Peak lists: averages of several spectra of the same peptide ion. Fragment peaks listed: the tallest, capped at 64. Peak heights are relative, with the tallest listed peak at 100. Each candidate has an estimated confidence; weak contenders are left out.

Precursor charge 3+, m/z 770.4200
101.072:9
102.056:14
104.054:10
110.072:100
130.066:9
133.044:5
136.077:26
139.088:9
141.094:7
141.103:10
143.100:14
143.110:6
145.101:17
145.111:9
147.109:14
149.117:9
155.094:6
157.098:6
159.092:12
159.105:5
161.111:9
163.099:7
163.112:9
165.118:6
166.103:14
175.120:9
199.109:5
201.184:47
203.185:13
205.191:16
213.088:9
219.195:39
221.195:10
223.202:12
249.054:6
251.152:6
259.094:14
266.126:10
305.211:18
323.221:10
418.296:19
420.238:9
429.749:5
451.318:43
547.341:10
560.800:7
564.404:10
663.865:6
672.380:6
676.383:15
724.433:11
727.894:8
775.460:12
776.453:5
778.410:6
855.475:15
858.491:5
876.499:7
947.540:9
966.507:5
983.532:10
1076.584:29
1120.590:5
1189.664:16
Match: [+304.2054]-LEEVTAELHQMC[+57.0215]LK[+304.2054]
Estimated probability: 99%
Molecular formula: C86[13C]14H169N25[15N]2O30S2
Theoretical neutral mass: 2308.2380 Da
Protein match: Putative acid--amine ligase YgiC (ygiC, P0ADT5)
Species: Escherichia coli
Order not fixed by the main ion series: none
Fragment annotation: 451.318 y1; 564.404 y2; 724.433 y3; 855.475 y4; 983.532 y5; 1120.590 y6; 560.800 y6^2+; 418.296 b1; 547.341 b2; 676.383 b3; 775.460 b4; 876.499 b5; 947.540 b6; 1076.584 b7; 1189.664 b8; 663.865 b9^2+; 727.894 b10^2+; 966.507 y5-17; 858.491 b5-18; 251.152 internal LH; 259.094 internal EE; 266.126 internal HQ; 101.072 imm Q; 102.056 imm E; 104.054 imm M; 110.072 imm H; 133.044 imm C(cam); 305.211 intact tag; 776.453 b4 13C

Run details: Organism of origin: Escherichia coli. Fragmentation type: HCD.